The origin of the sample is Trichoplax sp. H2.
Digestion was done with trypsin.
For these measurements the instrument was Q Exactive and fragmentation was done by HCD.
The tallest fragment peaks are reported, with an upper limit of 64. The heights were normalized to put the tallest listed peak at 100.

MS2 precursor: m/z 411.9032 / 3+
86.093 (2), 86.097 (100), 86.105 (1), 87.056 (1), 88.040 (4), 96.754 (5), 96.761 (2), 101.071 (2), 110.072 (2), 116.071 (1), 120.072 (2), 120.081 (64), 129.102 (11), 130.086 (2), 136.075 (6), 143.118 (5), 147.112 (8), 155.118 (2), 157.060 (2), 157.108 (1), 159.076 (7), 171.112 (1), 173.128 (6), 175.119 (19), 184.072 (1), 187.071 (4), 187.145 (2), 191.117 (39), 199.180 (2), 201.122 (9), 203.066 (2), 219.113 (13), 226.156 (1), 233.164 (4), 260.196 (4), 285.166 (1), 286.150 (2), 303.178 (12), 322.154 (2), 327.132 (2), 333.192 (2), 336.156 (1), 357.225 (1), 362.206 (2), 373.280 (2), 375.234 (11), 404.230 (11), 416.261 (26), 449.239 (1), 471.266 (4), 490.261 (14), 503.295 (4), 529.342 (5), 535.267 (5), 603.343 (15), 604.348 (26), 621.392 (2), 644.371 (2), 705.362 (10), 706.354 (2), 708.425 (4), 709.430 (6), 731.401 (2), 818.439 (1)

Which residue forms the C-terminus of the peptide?
That is arginine (R).

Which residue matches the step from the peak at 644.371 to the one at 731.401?
The spacing of 87.030 matches serine (S), whose residue mass is 87.032.

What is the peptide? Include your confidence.
KGFAVSDILQR
Confidence: very high
Runners-up: -

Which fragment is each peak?
86.097 = Imm-L/I | 88.040 = Imm-D | 101.071 = Imm-Q | 120.081 = Imm-F | 143.118 = int. AV-28 | 157.108 = y1-18 | 171.112 = int. AV | 175.119 = y1 | 191.117 = int. FA-28 | 203.066 = int. SD | 219.113 = int. FA | 285.166 = y2-18 | 286.150 = y2-17 | 303.178 = y2 | 333.192 = b3 | 404.230 = b4 | 416.261 = y3 | 503.295 = b5 | 529.342 = y4 | 644.371 = y5 | 705.362 = b7 | 731.401 = y6 | 818.439 = b8

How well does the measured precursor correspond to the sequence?
Using the theoretical m/z of 411.9032, one obtains an error of 0.0 ppm.

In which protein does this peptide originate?
Pyridoxal-dependent decarboxylase domain-containing protein 1 (TRIADDRAFT_53620, B3RPQ2, Trichoplax adhaerens), residues 71 to 81.